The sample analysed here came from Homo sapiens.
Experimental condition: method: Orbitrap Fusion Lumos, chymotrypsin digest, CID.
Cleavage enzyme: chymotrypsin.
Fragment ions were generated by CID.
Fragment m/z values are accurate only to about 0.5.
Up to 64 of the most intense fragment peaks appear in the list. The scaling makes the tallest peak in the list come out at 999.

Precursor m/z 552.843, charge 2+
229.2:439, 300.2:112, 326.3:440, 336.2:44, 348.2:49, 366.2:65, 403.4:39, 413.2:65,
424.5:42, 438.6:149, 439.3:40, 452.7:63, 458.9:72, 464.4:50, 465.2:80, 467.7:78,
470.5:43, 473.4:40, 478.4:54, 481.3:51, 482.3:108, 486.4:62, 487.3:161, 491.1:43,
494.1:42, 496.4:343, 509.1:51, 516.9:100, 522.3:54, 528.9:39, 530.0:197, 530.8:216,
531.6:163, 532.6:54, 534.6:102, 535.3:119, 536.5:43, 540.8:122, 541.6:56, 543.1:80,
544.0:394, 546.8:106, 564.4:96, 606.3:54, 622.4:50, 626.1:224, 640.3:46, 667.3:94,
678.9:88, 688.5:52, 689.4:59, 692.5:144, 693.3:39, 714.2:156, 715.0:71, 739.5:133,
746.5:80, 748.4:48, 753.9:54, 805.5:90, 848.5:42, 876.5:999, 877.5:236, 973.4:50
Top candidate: LGELKVVHPL
Estimated confidence: very strong, 99%
Mods: none
Protein: Pro-epidermal growth factor (EGF, P01133)
Specificity: one end was not made by the enzyme
Marked peaks:
  229.2 y2
  300.2 b3
  348.2 y3-H2O
  366.2 y3
  403.4 y7 2+
  413.2 b4
  465.2 y4
  487.3 b9 2+ or y9-H2O 2+
  496.4 y9 2+
  544.0 p-H2O 2+
  564.4 y5
  622.4 b6-H2O
  640.3 b6
  692.5 y6
  693.3 y6 isotope
  739.5 b7
  805.5 y7
  848.5 a8
  876.5 b8
  877.5 b8 isotope